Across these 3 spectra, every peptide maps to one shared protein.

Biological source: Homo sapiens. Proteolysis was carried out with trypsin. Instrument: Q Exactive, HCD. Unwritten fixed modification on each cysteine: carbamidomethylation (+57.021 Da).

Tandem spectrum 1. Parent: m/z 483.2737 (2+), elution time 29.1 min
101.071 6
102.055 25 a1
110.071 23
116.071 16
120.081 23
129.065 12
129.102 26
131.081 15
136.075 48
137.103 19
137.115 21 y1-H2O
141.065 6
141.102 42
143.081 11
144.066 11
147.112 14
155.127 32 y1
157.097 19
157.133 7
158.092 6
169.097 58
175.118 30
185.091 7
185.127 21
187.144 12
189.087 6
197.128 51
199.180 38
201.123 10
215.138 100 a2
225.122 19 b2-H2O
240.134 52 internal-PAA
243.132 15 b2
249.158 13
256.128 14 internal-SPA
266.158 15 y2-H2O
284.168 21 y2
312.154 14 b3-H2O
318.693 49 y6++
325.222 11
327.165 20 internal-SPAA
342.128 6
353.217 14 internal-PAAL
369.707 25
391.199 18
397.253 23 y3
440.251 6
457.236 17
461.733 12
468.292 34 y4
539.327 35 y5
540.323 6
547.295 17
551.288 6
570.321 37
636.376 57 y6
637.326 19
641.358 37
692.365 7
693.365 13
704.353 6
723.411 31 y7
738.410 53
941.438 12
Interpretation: ELSPAALEK(+8)
How sure: 99%

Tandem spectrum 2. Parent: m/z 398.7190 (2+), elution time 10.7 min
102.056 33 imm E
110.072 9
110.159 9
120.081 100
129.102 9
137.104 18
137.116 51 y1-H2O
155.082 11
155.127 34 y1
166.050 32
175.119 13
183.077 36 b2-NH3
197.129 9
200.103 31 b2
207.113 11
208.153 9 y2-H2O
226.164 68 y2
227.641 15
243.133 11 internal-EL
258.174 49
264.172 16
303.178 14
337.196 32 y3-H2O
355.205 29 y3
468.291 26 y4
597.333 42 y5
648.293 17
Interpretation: AQELEAK(+8)
How sure: 99%

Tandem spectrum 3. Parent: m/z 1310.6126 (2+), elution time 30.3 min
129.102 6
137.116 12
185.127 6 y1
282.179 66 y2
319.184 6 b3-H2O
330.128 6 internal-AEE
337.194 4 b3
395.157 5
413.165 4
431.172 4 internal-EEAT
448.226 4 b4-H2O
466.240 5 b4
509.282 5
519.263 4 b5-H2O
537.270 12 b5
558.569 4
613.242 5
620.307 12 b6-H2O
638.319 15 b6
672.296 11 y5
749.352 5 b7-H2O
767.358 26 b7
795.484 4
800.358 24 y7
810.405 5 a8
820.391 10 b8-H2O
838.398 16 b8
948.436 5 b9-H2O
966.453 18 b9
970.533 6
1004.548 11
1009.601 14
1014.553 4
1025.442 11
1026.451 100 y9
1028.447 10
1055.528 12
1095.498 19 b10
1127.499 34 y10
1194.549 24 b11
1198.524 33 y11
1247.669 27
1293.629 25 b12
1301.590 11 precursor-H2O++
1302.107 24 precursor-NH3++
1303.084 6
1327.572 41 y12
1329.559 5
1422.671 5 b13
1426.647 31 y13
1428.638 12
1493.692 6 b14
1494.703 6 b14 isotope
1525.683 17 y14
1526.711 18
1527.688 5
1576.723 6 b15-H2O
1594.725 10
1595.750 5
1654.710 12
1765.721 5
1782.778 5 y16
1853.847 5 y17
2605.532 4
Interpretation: K(+8)AEEATEAQEVVEATPEGACTEPR(+10)
How sure: 99%

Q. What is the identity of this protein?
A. Surfeit locus protein 6 (SURF6, O75683).

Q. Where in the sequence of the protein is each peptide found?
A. ELSPAALEK (136-144), KAEEATEAQEVVEATPEGACTEPR (170-193), AQELEAK (261-267).

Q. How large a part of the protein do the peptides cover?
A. Sequence coverage is 11% (40 of 361 residues).